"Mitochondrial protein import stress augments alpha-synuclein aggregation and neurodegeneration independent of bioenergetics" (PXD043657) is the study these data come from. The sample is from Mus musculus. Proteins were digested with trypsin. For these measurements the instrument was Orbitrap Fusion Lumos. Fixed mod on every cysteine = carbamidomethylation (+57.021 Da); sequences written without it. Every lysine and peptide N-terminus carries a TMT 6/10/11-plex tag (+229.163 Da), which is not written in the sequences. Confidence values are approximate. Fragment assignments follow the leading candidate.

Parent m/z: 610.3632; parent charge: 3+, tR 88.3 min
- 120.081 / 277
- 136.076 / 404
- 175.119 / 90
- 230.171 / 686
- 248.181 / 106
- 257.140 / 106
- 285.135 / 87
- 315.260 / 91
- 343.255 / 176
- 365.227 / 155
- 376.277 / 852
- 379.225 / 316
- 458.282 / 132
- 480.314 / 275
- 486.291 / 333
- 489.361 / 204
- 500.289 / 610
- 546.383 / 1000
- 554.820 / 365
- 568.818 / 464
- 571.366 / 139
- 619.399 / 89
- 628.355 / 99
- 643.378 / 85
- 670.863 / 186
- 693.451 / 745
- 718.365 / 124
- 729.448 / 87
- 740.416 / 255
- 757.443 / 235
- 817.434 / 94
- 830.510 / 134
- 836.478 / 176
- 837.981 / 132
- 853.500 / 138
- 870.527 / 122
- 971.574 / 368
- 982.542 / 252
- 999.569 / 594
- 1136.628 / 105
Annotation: 376.277 = y1+; 489.361 = y2+; 546.383 = y3+; 693.451 = y4+; 830.510 = y5+; 343.255 = b1+; 757.443 = b4+; 379.225 = b4++; 870.527 = b5+; 999.569 = b6+; 500.289 = b6++; 1136.628 = b7+; 568.818 = b7++; 670.863 = b9++; 740.416 = b4-NH3+; 853.500 = b5-NH3+; 982.542 = b6-NH3+; 315.260 = a1+; 729.448 = a4+; 971.574 = a6+; 257.140 = int HF-CO; 285.135 = int HF; 120.081 = imm. F; 230.171 = whole tag
Peptide: IREEIEHFGIK
Estimated confidence: 99%
Close rivals: none
PTMs: only the fixed ones | Molecular formula: C78[13C]8H139N19[15N]2O22 | Calculated mass: 1828.0613 Da | Bonds covered: 8 of 10 | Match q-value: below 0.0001 | Source protein: Septin-4 (Septin4, P28661) | Location: 306-316 | Species: Mus musculus